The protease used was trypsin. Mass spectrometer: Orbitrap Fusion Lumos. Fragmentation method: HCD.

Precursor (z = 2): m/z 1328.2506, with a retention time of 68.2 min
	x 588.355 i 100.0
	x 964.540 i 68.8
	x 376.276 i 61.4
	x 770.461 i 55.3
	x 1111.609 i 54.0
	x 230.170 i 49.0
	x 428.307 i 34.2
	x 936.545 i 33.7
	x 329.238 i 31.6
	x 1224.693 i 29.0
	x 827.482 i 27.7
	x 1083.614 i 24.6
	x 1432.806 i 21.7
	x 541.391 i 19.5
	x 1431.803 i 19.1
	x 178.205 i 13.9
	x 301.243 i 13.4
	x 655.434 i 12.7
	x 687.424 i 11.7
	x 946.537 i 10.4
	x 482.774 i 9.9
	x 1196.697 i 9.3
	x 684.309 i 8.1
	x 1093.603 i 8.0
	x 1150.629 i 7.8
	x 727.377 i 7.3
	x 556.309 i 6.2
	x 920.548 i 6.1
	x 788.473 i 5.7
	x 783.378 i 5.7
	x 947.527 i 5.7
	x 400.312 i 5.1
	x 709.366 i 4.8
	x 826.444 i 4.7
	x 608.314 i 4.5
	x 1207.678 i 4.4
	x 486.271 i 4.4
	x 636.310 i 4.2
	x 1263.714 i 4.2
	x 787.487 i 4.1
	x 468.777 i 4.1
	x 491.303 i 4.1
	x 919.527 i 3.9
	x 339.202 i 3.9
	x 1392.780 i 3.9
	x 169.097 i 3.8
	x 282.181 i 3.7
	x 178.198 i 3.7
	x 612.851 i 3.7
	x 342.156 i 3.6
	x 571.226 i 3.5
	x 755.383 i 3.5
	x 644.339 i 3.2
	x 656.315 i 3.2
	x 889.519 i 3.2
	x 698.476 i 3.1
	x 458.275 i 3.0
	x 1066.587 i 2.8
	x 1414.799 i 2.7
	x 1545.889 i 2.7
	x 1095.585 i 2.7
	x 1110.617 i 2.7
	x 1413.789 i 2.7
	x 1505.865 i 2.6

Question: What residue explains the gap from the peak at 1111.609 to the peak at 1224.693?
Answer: The residue mass of leucine or isoleucine (L/I) is 113.084, which matches the gap of 113.084.

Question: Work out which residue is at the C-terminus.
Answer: That is lysine (K).

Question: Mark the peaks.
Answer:
376.276: y1 +K(tmt)
491.303: y2 +D
588.355: y3 +P
687.424: y4 +V
788.473: y5 +T
889.519: y6 +T
946.537: y7 +G
1093.603: y8 +F
1150.629: y9 +G
1263.714: y10 +L
1431.803: y12 +PA
329.238: b1 +(tmt)-V
428.307: b2 +V
541.391: b3 +L
655.434: b4 +N
770.461: b5 +D
827.482: b6 +G
964.540: b7 +H
1111.609: b8 +F
1224.693: b9 +I
1392.780: b11 +PA
1505.865: b12 +L
1413.789: y12-H2O
301.243: a1
400.312: a2
936.545: a7
1083.614: a8
1196.697: a9
169.097: int PA
282.181: int IPA
339.202: int PALG
342.156: int GHF
486.271: int PALGF
230.170: intact tag
1414.799: y12-H2O M+1
1432.806: y12 M+1

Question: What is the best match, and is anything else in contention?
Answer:
- (tmt)-VVLNDGHFIPALGFGTTVPDK(tmt) (confident, 99%)

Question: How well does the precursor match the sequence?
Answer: Taking 1328.2492 as the calculated m/z, the error equals +1.1 ppm.

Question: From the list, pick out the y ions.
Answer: y1, y2, y3, y4, y5, y6, y7, y8, y9, y10 and y12.

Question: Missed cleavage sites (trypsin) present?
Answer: Missed sites: 0.